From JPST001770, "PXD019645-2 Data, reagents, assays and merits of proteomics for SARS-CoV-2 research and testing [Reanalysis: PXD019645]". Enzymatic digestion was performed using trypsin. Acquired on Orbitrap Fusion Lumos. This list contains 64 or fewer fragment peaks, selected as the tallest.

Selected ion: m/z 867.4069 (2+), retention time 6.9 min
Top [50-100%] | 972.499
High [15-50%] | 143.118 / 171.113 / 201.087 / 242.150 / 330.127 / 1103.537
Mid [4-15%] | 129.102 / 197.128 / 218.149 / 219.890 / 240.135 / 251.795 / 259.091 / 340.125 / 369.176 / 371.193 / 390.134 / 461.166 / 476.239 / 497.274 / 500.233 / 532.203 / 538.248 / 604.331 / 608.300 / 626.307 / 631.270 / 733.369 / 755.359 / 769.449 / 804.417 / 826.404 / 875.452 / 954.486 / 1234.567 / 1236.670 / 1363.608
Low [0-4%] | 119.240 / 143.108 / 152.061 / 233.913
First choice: AVAEEMMPAAEKEEAK, 0.99
Molecular formula: C72H120N18O27S2
Calculated monoisotopic mass: 1732.8012 Da
Matched intensity: 82%
Bonds covered: 12 of 15
Residues whose order the peaks leave open: A1-V2, A15-K16
Marked peaks: 129.102 is y1-H2O, 143.118 is a2, 171.113 is b2, 201.087 is internal-AE, 218.149 is y2, 240.135 is internal-PAA, 242.150 is b3, 259.091 is internal-EE, 330.127 is internal-AEE, 369.176 is internal-PAAE, 371.193 is b4, 390.134 is internal-EEM, 461.166 is internal-AEEM, 476.239 is y4, 497.274 is internal-PAAEK, 500.233 is b5, 604.331 is y5, 631.270 is b6, 733.369 is y6, 804.417 is y7, 875.452 is y8, 954.486 is y9-H2O, 972.499 is y9, 1103.537 is y10, 1234.567 is y11, 1363.608 is y12